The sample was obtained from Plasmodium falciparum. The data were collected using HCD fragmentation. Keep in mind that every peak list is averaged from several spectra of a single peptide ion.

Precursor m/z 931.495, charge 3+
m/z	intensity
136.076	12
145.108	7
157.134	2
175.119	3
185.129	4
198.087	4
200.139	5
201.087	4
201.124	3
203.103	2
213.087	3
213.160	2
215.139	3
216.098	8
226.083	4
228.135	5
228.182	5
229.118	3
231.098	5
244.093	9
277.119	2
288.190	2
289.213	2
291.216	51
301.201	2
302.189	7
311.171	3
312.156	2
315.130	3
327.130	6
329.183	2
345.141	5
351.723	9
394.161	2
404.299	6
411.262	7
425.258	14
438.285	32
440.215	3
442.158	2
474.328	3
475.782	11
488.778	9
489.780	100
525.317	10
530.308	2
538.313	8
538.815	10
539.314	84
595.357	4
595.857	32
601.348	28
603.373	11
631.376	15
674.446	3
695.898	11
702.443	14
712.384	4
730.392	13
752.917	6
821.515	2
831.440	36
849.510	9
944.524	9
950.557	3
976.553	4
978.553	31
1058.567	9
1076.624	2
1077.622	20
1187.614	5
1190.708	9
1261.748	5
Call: [iTRAQ4plex]-GK[iTRAQ4plex]EVFEVLAENTENITEYFK[iTRAQ4plex]
Match probability: 99%
Modifications: an iTRAQ 4-plex tag on the N-terminus, an iTRAQ 4-plex tag on K2 and an iTRAQ 4-plex tag on K20; Calculated monoisotopic mass: 2791.4645 Da; Explained intensity: 89%; Backbone bonds with an ion: 18 of 19; Order not fixed by the main ion series: G1-K2
Assigned peaks: 136.076 imm(Y) | 145.108 intact tag | 157.134 int. LA-CO | 185.129 int. LA | 198.087 int. NT-H2O | 200.139 int. NI-CO | 201.087 int. AE | 201.124 int. EV-CO | 203.103 int. TE-CO | 213.087 int. TE-H2O | 213.160 int. VL | 215.139 int. IT | 216.098 int. NT | 226.083 int. EN-H2O | 228.135 int. NI | 229.118 int. EV | 231.098 int. TE | 244.093 int. EN | 277.119 int. FE | 291.216 y(1) | 302.189 b(3) 2+ | 311.171 int. NIT-H2O | 315.130 int. AEN | 327.130 int. ENT-H2O | 329.183 int. NIT | 345.141 int. ENT | 351.723 b(4) 2+ | 394.161 int. TEY | 425.258 b(5) 2+ | 438.285 y(2) | 474.328 b(2) | 489.780 b(6) 2+ | 530.308 b(7)-H2O 2+ | 539.314 b(7) 2+ | 595.857 b(8) 2+ | 601.348 y(3) | 603.373 b(3) | 631.376 b(9) 2+ | 674.446 a(4) | 695.898 b(10) 2+ | 702.443 b(4) | 712.384 y(4)-H2O | 730.392 y(4) | 752.917 b(11) 2+ | 821.515 a(5) | 831.440 y(5) | 849.510 b(5) | 944.524 y(6) | 950.557 a(6) | 978.553 b(6) | 1058.567 y(7) | 1077.622 b(7) | 1187.614 y(8) | 1190.708 b(8) | 1261.748 b(9)